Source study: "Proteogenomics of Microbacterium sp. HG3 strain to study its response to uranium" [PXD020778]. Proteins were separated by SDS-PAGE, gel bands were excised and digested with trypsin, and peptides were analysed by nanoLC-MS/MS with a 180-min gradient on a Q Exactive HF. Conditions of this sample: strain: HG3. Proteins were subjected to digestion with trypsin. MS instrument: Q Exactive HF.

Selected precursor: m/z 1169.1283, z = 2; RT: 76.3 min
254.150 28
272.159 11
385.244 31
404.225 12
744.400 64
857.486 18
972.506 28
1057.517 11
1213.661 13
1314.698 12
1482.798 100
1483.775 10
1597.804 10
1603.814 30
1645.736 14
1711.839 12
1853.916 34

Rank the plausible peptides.
VTALVAANDPATGAIDLPGSVQTR
Reliability: 99%

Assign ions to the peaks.
b3-H2O at 254.150 | b3 at 272.159 | b4 at 385.244 | y3 at 404.225 | y7 at 744.400 | y8 at 857.486 | y9 at 972.506 | y12 at 1213.661 | y13 at 1314.698 | y15 at 1482.798 | y16 at 1597.804 | y17 at 1711.839 | y19 at 1853.916